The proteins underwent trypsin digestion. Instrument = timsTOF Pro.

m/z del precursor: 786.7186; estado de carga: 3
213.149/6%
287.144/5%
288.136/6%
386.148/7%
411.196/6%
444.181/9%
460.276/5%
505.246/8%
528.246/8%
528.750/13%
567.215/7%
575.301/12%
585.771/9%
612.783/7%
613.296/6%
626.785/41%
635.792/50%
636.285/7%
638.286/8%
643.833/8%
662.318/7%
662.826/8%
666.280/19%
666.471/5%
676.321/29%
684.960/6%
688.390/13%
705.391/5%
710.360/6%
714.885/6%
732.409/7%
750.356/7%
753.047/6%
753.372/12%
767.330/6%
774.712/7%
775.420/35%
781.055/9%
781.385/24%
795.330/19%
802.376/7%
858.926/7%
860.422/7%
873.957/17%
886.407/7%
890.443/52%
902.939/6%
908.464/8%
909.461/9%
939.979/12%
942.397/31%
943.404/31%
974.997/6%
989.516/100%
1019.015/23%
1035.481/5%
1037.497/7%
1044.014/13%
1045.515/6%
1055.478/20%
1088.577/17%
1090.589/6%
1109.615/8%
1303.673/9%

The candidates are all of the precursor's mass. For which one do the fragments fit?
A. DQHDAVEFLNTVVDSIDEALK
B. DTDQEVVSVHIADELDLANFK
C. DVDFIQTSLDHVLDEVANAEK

A fits best. Totals of matched b and y ions: 15 for A, 0 for B and 0 for C.

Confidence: 99%
Assigned peaks: 460.276 -> y4 | 575.301 -> y5 | 688.390 -> y6 | 775.420 -> y7 | 890.443 -> y8 | 989.516 -> y9 | 1088.577 -> y10 | 1303.673 -> y12 | 567.215 -> b5 | 666.280 -> b6 | 795.330 -> b7 | 942.397 -> b8 | 1055.478 -> b9 | 528.246 -> b9^2 | 635.792 -> b11^2 | 643.833 -> y12-NH3^2 | 626.785 -> b11-H2O^2 | 676.321 -> b12-H2O^2 | 638.286 -> a6 | 767.330 -> a7 | 781.055 -> precursor-NH3^3 | 781.385 -> precursor-NH3^3 13C | 943.404 -> b8 13C